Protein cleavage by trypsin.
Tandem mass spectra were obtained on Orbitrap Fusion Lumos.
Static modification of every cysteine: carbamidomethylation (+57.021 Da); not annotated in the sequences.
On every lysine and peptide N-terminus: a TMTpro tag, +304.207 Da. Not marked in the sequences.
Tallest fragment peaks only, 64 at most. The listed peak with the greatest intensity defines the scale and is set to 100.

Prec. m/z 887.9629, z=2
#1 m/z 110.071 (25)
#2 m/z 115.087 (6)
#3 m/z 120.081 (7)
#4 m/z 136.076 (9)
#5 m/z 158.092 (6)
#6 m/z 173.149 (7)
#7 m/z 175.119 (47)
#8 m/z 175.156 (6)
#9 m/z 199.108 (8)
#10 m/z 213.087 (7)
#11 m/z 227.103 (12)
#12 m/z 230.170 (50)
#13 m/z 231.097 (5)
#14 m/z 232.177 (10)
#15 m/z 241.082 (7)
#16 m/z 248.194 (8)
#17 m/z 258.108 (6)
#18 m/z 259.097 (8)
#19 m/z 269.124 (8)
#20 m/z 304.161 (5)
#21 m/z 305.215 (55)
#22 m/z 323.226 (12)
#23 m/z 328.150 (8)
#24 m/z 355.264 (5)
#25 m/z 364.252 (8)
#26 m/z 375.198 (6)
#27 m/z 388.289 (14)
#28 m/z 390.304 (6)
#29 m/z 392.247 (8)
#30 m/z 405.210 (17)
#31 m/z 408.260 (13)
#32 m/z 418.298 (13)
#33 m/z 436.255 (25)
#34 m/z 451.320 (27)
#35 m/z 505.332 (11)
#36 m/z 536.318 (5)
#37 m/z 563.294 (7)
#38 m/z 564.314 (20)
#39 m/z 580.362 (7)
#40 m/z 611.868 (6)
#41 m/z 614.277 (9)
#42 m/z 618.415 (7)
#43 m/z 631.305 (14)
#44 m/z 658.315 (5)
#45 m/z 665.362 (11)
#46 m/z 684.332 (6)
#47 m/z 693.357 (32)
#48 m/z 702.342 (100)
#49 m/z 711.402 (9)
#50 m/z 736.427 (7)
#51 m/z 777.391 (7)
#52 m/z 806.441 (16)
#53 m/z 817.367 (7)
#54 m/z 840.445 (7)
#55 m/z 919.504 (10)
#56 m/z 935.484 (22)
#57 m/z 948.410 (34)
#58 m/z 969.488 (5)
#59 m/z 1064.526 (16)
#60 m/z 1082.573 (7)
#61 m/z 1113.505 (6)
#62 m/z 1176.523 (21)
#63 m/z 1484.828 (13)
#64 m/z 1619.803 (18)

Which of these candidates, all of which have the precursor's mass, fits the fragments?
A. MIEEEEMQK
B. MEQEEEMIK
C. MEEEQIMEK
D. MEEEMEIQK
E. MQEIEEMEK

(E)

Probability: 99%
Fragment ions:
305.215	intact tag
693.357	b3
451.320	y1
436.255	b1
935.484	b5
564.314	b2
1064.526	b6
806.441	b4
408.260	a1
665.362	a3
711.402	y3
580.362	y2
840.445	y4
1082.573	y6
969.488	y5
536.318	a2